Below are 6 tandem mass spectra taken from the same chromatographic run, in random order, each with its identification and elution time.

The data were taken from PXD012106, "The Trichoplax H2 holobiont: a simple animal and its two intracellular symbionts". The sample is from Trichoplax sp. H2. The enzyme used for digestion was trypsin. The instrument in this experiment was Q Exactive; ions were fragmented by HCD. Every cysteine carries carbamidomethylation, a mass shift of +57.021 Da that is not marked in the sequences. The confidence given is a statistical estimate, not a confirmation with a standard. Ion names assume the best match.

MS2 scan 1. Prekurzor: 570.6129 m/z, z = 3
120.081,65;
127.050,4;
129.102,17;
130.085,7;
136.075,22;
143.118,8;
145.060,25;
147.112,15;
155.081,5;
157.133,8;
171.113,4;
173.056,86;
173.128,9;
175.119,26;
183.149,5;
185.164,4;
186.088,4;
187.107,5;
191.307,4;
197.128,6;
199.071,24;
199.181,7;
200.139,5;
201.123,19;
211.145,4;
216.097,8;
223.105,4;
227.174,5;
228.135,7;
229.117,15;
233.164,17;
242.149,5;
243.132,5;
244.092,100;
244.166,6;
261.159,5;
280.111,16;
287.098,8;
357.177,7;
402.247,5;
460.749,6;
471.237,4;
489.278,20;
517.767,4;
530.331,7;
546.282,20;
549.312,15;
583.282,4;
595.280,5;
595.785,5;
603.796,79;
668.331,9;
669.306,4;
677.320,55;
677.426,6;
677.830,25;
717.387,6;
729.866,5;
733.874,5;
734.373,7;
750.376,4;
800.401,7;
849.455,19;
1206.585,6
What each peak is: 175.119: y(1)+; 402.247: y(3)+; 549.312: y(4)+; 849.455: y(7)+; 460.749: y(8)++; 517.767: y(9)++; 546.282: y(10)++; 1206.585: y(11)+; 603.796: y(11)++; 677.320: y(12)++; 733.874: y(13)++; 173.056: b(2)+; 244.092: b(3)+; 357.177: b(4)+; 595.280: y(11)-NH3++; 668.331: y(12)-H2O++; 145.060: a(2)+; 216.097: a(3)+; 186.088: internal NA; 200.139: internal NI-CO; 228.135: internal NI; 233.164: internal LF-CO; 242.149: internal GAL; 261.159: internal LF; 287.098: internal N(+0.98)GN; 120.081: Imm-F; 595.785: y(11)-NH3++ iso1; 734.373: y(13)++ iso1
Call: DGALFN(+0.98)GNAGDKFNIR
Est. probability: 0.99
RT (min): 204.8

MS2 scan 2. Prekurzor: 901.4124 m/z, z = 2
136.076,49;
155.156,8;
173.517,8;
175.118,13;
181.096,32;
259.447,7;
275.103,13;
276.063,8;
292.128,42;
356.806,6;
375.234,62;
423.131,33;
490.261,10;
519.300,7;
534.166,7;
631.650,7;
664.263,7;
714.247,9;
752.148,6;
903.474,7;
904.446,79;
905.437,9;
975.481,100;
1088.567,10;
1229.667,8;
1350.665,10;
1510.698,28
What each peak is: 175.118: y(1)+; 375.234: y(3)+; 490.261: y(4)+; 904.446: y(9)+; 975.481: y(10)+; 1088.567: y(11)+; 1350.665: y(13)+; 1510.698: y(14)+; 292.128: b(2)+; 714.247: b(5)+; 275.103: b(2)-NH3+; 276.063: internal CD; 423.131: internal CDF; 136.076: Imm-Y
Call: YQCDFIAGGATQN(+0.98)SIR
Est. probability: 0.99
RT (min): 175.6

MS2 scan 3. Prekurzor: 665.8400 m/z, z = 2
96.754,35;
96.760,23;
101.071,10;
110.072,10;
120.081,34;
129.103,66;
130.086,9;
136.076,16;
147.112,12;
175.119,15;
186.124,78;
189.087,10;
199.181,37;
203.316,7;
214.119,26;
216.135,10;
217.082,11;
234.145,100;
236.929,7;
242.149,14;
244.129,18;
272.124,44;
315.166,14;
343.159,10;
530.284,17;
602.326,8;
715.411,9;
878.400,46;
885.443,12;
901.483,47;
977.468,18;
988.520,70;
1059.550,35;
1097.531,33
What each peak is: 147.112: y(1)+; 234.145: y(2)+; 602.326: y(5)+; 715.411: y(6)+; 901.483: y(7)+; 988.520: y(8)+; 1059.550: y(9)+; 530.284: y(9)++; 272.124: b(3)+; 343.159: b(4)+; 885.443: b(8)+; 1097.531: b(10)+; 129.103: y(1)-H2O+; 130.086: y(1)-NH3+; 216.135: y(2)-H2O+; 244.129: a(3)+; 315.166: a(4)+
Call: N(+0.98)GVASWLRPDSK
Est. probability: 0.95
RT (min): 181.5

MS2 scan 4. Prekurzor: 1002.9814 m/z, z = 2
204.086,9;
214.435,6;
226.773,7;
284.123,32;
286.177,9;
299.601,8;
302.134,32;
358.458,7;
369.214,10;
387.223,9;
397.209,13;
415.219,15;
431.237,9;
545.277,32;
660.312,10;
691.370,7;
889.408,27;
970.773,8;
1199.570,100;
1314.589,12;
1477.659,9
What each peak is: 431.237: y(3)+; 545.277: y(4)+; 660.312: y(5)+; 889.408: y(8)+; 1199.570: y(11)+; 1314.589: y(12)+; 1477.659: y(13)+; 302.134: b(3)+; 415.219: b(4)+; 691.370: b(6)+; 284.123: b(3)-H2O+; 397.209: b(4)-H2O+; 387.223: a(4)+; 286.177: internal TAL
Call: ETALLYDPNVSAAN(+0.98)NQQR
Est. probability: 0.90
Alternative assignments: ETALLYDPNVSAANN(+0.98)QQR 0.05
The doubt is over which residue is modified.
RT (min): 191.5

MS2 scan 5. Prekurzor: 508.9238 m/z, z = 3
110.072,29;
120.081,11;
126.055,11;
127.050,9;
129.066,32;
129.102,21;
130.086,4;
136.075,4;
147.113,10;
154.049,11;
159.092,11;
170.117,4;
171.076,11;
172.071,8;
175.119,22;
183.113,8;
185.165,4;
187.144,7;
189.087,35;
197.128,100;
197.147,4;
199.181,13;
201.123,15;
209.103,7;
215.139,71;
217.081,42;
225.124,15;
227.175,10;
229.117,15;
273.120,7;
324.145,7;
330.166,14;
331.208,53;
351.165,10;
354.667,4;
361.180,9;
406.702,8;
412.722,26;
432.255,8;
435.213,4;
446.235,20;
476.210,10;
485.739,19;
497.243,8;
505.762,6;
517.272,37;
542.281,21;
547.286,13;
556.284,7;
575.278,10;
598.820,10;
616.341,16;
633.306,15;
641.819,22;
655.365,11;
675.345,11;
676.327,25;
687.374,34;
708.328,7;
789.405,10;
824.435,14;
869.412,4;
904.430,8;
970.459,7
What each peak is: 175.119: y(1)+; 331.208: y(3)+; 446.235: y(4)+; 517.272: y(5)+; 616.341: y(6)+; 687.374: y(7)+; 824.435: y(8)+; 412.722: y(8)++; 505.762: y(9)++; 556.284: y(10)++; 641.819: y(12)++; 633.306: y(12)-NH3++; 225.124: b(2)-H2O+; 215.139: a(2)+; 172.071: internal GN; 209.103: internal HA; 273.120: internal GNT; 324.145: internal WH; 110.072: Imm-H; 159.092: Imm-W
Call: EIGNTWHAVAN(+0.98)GVR
Est. probability: 0.99
RT (min): 127.0

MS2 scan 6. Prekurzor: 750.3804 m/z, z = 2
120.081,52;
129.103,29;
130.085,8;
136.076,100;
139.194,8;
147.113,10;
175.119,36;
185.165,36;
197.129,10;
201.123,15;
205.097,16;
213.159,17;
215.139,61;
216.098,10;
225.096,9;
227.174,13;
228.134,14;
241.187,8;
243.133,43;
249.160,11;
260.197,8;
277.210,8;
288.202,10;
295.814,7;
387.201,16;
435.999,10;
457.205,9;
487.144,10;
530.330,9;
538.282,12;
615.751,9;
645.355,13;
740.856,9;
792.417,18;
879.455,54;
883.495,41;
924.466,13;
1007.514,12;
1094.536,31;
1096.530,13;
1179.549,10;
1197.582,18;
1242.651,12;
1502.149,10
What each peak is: 175.119: y(1)+; 288.202: y(2)+; 530.330: y(4)+; 645.355: y(5)+; 792.417: y(6)+; 879.455: y(7)+; 1007.514: y(8)+; 1094.536: y(9)+; 243.133: b(2)+; 215.139: a(2)+; 216.098: internal SQ; 227.174: internal LI; 120.081: Imm-F; 136.076: Imm-Y
Call: ELYSQSFDELIR
Est. probability: 0.90
RT (min): 253.7